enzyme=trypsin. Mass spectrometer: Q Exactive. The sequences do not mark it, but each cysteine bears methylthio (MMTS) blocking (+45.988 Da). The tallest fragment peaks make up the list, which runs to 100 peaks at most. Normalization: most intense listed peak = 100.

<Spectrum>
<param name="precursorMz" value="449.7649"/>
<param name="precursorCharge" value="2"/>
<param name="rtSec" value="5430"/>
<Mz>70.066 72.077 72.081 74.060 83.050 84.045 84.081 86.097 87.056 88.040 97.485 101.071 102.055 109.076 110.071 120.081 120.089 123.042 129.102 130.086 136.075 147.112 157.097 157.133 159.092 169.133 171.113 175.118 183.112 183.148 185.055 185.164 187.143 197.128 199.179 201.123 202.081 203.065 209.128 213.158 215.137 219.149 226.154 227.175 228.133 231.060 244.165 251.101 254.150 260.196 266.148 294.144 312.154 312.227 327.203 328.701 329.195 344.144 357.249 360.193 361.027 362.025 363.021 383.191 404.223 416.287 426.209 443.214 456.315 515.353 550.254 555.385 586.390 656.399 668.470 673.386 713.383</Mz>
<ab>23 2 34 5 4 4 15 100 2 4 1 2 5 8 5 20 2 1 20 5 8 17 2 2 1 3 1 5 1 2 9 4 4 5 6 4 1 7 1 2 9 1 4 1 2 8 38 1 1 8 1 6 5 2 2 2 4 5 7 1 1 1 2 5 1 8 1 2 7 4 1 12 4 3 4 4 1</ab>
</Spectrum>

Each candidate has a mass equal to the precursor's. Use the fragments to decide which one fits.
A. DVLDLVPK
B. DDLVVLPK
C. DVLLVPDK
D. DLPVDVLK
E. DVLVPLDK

Answer: B
Matched b and y ions per candidate: 4 for A, 9 for B, 1 for C, 2 for D and 1 for E.

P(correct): 99%
Fragment annotation: imm(P) at 70.066, imm(V) at 72.081, imm(K-NH3) at 84.081, imm(L/I) at 86.097, a1 at 88.040, y1-H2O at 129.102, y1-NH3 at 130.086, y1 at 147.112, int LV-CO at 185.164, a2 at 203.065, int LV at 213.158, y2-H2O at 226.154, b2 at 231.060, y2 at 244.165, int LVV at 312.227, b3 at 344.144, y3 at 357.249, b4 at 443.214, y4 at 456.315, y5 at 555.385, y6 at 668.470